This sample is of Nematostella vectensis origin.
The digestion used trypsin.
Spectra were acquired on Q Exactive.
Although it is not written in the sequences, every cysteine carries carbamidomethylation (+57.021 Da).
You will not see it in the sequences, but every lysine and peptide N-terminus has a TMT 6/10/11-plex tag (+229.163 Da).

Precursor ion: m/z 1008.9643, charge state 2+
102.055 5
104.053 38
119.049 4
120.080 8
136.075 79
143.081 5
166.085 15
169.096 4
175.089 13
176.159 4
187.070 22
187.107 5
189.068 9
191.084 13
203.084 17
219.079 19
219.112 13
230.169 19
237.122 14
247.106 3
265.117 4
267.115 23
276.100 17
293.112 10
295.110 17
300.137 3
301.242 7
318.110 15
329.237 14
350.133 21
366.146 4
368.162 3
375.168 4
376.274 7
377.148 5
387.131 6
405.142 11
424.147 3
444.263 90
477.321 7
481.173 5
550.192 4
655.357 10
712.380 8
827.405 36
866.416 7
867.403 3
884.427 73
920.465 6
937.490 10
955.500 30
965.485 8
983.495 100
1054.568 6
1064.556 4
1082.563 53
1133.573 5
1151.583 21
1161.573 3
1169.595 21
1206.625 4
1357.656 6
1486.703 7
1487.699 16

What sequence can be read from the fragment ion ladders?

The neutral mass calculated from the precursor m/z 1008.9643 and charge 2+ is 2015.914 Da.

The y ions, taken from the C-terminus, build up from water plus a proton (19.018):
y1 166.085: +147.067 = F
y2 237.122: +71.037 = A
y3 368.162: +131.040 = M
The last y ion falls 1648.76 short of MH+, which corresponds to an unread stretch

b series, N-terminal residue first, counted from a proton (1.007):
b1 329.237: +328.230 = V with the terminal +229.16
b2 444.263: +115.026 = D
b4 655.357: +211.094 = maybe N + P; order not shown
b5 712.380: +57.023 = G
b6 827.405: +115.025 = D
b7 884.427: +57.022 = G
b8 983.495: +99.068 = V
b9 1082.563: +99.068 = V
b10 1169.595: +87.032 = S
b12 1357.656: +188.061 = maybe G + M, or S + T; order not shown
b13 1486.703: +129.047 = E

Across the two ladders, b 1486.703 to the complement of y 368.162: 163.06 = Y

The steps fix VD{211.094}GDGVVS{188.061}EYMAF, where a mass stands for residues that they leave open.

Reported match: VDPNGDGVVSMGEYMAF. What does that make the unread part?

PN weighs 211.096, for the gap of 211.094.
MG weighs 188.062, for the gap of 188.061.
Calculated mass 2015.917 Da; observed 2015.914 Da.

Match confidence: almost certain, 99%
Fragment assignments: [(102.055, "immonium E"), (104.053, "immonium M"), (120.080, "immonium F"), (136.075, "immonium Y"), (166.085, "y1"), (169.096, "int(VS-H2O)"), (175.089, "int(MA-CO)"), (187.070, "int(GE)"), (187.107, "int(VS)"), (189.068, "int(MG)"), (191.084, "int(SM-CO)"), (203.084, "int(MA)"), (219.079, "int(SM)"), (219.112, "y2-H2O"), (230.169, "tag ion"), (237.122, "y2"), (265.117, "int(EY-CO)"), (267.115, "int(YM-CO)"), (276.100, "int(SMG)"), (293.112, "int(EY)"), (295.110, "int(YM)"), (301.242, "a1"), (318.110, "int(MGE)"), (329.237, "b1"), (350.133, "int(GEY)"), (366.146, "int(YMA)"), (368.162, "y3"), (375.168, "int(VSMG)"), (405.142, "int(SMGE)"), (444.263, "b2"), (481.173, "int(MGEY)"), (655.357, "b4"), (712.380, "b5"), (827.405, "b6"), (866.416, "b7-H2O"), (867.403, "b7-NH3"), (884.427, "b7"), (955.500, "a8"), (965.485, "b8-H2O"), (983.495, "b8"), (1054.568, "a9"), (1064.556, "b9-H2O"), (1082.563, "b9"), (1151.583, "b10-H2O"), (1169.595, "b10"), (1357.656, "b12"), (1486.703, "b13")]